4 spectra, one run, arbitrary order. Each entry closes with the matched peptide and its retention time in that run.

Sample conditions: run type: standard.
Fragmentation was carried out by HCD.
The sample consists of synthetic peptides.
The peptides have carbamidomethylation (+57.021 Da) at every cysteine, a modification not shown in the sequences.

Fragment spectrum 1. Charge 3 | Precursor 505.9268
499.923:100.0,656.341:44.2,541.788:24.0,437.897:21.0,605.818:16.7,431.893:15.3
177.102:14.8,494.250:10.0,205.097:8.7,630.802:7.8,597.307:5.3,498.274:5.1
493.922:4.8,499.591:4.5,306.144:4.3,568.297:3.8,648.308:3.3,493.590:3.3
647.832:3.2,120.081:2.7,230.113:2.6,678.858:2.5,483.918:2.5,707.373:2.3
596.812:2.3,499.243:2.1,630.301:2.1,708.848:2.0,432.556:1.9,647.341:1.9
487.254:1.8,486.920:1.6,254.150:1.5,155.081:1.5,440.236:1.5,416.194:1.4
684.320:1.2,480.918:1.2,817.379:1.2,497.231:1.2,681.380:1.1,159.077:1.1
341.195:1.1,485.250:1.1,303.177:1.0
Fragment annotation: 499.923 -> precursor-H2O^3+, 656.341 -> y11^2+, 541.788 -> y9^2+, 437.897 -> y11^3+, 605.818 -> y10^2+, 177.102 -> a2, 205.097 -> b2, 597.307 -> y10-NH3^2+, 498.274 -> y8^2+, 306.144 -> b3, 568.297 -> y4, 647.832 -> y11-NH3^2+, 120.081 -> Imm-F, 230.113 -> TQ internal, 596.812 -> y10-H2O^2+, 647.341 -> y11-H2O^2+, 487.254 -> y12^3+ isotope, 486.920 -> y12^3+, 440.236 -> y3, 416.194 -> b4-H2O, 817.379 -> b8-H2O, 681.380 -> y5, 341.195 -> y5^2+, 303.177 -> y2
Interpretation: GFTQSSNLIQHQR
Estimated confidence: near certain
Lower-ranked matches: -
Elution time: 24.1 minutes

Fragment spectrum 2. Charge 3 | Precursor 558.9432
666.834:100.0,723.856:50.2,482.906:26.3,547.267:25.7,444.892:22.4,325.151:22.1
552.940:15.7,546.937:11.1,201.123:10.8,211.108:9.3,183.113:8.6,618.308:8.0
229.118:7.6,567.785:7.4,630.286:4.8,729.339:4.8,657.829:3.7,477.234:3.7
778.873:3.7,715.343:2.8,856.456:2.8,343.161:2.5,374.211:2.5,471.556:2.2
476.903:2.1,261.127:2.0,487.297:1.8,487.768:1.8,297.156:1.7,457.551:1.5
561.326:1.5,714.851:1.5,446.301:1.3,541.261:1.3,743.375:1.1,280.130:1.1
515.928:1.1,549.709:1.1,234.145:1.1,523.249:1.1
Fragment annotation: 666.834 -> y11^2+, 723.856 -> y12^2+, 482.906 -> y12^3+, 444.892 -> y11^3+, 325.151 -> b3-H2O, 552.940 -> precursor-H2O^3+, 201.123 -> a2, 211.108 -> b2-H2O, 618.308 -> y10^2+, 229.118 -> b2, 567.785 -> y9^2+, 657.829 -> y11-H2O^2+, 715.343 -> y12-NH3^2+, 343.161 -> b3, 487.768 -> y8^2+, 561.326 -> y5, 714.851 -> y12-H2O^2+, 446.301 -> y4, 541.261 -> b5, 515.928 -> y13^3+, 234.145 -> y2, 523.249 -> b5-H2O
Interpretation: EVNPTCHLYDLVSK
Estimated confidence: near certain
Lower-ranked matches: -
Elution time: 37.1 minutes

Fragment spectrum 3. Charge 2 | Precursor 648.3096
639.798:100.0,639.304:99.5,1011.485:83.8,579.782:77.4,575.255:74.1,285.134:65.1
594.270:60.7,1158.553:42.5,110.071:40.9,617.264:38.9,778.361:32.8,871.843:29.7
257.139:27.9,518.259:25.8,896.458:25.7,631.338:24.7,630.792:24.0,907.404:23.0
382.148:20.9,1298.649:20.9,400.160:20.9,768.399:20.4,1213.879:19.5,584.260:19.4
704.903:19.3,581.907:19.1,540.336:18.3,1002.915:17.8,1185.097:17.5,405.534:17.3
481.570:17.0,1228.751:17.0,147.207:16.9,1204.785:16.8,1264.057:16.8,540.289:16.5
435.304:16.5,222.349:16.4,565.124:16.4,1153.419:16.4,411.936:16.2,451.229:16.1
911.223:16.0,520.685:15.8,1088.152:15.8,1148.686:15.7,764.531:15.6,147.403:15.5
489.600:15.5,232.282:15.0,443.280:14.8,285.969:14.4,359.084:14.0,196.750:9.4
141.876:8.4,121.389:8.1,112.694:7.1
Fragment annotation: 639.798 -> precursor-NH3^2+, 639.304 -> precursor-H2O^2+, 1011.485 -> y8, 579.782 -> y9^2+, 575.255 -> b9^2+, 285.134 -> b2, 1158.553 -> y9, 110.071 -> Imm-H, 778.361 -> b6, 257.139 -> a2, 518.259 -> y4, 896.458 -> y7, 631.338 -> y5, 907.404 -> b7, 382.148 -> b3-H2O, 400.160 -> b3, 768.399 -> y6
Interpretation: HFDQHIENQK
Estimated confidence: near certain
Lower-ranked matches: -
Elution time: 13.4 minutes

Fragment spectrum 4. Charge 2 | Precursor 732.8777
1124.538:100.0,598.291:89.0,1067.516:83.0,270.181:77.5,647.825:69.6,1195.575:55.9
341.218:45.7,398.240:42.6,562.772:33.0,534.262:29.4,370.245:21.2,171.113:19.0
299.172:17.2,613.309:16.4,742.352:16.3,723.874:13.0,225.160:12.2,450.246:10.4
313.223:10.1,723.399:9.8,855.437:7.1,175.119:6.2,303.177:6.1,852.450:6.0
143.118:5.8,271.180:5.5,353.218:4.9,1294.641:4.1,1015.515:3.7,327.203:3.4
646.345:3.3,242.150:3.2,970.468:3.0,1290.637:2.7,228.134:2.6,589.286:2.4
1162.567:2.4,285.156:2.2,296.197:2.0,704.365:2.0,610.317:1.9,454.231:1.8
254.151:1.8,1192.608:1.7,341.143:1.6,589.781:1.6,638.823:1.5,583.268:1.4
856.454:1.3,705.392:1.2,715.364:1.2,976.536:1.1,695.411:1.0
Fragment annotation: 1124.538 -> y9, 598.291 -> y10^2+, 1067.516 -> y8, 270.181 -> b3, 647.825 -> y11^2+, 1195.575 -> y10, 341.218 -> b4, 398.240 -> b5, 562.772 -> y9^2+, 534.262 -> y8^2+, 370.245 -> a5, 171.113 -> b2, 613.309 -> y4, 742.352 -> y5, 723.874 -> precursor-H2O^2+, 450.246 -> y3, 313.223 -> a4, 723.399 -> b8, 855.437 -> y6, 175.119 -> y1, 303.177 -> y2, 852.450 -> b9, 143.118 -> a2, 1294.641 -> y11, 1015.515 -> b10, 970.468 -> y7, 1290.637 -> b12, 228.134 -> VAG internal, 589.286 -> y10-H2O^2+, 704.365 -> y12^2+, 610.317 -> b7, 341.143 -> AGPD internal, 589.781 -> y10-NH3^2+, 638.823 -> y11-H2O^2+, 705.392 -> b8-H2O, 695.411 -> a8
Interpretation: GLVAGPDLEYFQR
Estimated confidence: near certain
Lower-ranked matches: -
Elution time: 43.3 minutes